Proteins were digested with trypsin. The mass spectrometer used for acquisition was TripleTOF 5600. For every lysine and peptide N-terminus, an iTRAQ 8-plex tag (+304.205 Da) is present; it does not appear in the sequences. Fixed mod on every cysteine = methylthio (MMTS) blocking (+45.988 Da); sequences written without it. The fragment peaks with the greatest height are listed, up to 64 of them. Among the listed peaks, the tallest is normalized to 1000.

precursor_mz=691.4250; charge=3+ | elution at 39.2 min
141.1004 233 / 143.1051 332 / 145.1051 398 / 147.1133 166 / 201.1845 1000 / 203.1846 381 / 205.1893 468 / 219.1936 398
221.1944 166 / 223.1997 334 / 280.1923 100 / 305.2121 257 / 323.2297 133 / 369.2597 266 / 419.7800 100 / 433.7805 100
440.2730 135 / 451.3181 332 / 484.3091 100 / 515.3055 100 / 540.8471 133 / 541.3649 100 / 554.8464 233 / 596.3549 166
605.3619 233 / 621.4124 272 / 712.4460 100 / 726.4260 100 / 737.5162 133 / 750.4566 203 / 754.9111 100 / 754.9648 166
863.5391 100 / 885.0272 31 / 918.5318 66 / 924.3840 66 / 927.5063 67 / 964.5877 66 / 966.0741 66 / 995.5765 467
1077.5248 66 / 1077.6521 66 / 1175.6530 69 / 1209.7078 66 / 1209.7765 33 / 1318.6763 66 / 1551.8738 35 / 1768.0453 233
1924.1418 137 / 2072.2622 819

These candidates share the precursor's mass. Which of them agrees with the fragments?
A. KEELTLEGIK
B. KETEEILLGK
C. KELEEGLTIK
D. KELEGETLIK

KEELTLEGIK, listed as A. The matched b and y ions number 12 for A, 7 for B, 6 for C and 6 for D.

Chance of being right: 99%
Peak assignments: 305.2121 = tag ion, 369.2597 = b1^2, 433.7805 = b2^2, 451.3181 = y1, 554.8464 = b4^2, 596.3549 = b5-H2O^2, 605.3619 = b5^2, 621.4124 = y3, 726.4260 = b7^2, 737.5162 = b1, 750.4566 = y4, 863.5391 = y5, 964.5877 = y6, 995.5765 = b3, 1077.6521 = y7, 1209.7078 = b5, 2072.2622 = precursor